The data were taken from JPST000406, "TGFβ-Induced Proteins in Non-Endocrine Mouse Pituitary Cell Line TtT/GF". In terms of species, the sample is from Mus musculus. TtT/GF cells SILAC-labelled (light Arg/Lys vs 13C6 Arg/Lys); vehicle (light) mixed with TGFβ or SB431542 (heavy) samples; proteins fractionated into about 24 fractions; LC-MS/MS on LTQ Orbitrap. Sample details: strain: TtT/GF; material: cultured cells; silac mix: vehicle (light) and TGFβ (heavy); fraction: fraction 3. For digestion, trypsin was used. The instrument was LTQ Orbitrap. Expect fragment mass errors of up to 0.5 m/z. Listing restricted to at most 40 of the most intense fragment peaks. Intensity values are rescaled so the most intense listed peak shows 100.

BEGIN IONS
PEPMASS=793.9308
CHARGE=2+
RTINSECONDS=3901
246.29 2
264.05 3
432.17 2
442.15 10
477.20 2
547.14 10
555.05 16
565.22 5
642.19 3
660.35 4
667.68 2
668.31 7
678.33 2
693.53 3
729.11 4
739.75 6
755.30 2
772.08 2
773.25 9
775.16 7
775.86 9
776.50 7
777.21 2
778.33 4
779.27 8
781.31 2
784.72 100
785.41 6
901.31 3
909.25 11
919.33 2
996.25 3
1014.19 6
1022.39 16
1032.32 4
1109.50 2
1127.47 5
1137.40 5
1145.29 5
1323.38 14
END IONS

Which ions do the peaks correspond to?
{"432.17": "b4-18", "442.15": "y3", "547.14": "b5-18", "555.05": "y4", "565.22": "b5", "668.31": "y5", "678.33": "b6", "729.11": "y12(2+)", "773.25": "b7-18", "778.33": "y6-18", "779.27": "y6-17", "784.72": "precursor-18(2+)", "901.31": "b8-18", "909.25": "y7", "919.33": "b8", "1014.19": "b9-18", "1022.39": "y8", "1032.32": "b9", "1127.47": "b10-18", "1137.40": "y9", "1145.29": "b10", "1323.38": "y11"}

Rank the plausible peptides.
EK(+6)GEDLIQILC(cam)EK(+6)
Certainty: 0.99